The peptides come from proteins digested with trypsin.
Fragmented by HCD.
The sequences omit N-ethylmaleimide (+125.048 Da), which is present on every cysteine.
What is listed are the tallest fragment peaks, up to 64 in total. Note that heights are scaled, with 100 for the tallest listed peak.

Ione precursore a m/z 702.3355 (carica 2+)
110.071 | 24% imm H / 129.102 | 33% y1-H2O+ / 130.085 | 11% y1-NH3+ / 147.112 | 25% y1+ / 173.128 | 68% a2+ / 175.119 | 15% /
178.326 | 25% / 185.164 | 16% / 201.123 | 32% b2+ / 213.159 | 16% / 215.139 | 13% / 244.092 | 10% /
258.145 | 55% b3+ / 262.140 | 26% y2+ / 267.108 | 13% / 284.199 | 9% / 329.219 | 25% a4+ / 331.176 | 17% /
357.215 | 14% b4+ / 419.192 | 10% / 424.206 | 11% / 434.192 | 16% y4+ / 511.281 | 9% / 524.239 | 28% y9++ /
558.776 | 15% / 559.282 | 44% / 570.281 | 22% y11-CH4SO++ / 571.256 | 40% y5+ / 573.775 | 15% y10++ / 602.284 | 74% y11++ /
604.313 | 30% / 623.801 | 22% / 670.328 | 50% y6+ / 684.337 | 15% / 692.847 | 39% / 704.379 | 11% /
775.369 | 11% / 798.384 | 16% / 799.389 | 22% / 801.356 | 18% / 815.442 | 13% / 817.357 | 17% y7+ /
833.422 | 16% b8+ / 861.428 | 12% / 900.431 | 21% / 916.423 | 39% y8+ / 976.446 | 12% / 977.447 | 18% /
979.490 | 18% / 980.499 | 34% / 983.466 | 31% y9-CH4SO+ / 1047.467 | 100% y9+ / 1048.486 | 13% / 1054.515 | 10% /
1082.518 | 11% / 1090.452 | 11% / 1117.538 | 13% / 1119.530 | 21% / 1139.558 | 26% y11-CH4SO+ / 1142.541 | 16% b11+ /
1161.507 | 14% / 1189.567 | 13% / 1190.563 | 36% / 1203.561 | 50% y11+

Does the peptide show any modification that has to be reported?
Yes, record oxidation on M7.

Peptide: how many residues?
13 residues long.

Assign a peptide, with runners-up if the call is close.
SLGVMVM(ox)VHGDDK [probable, 85%]; else SLGVM(ox)VMVHGDDK [unlikely, 10%]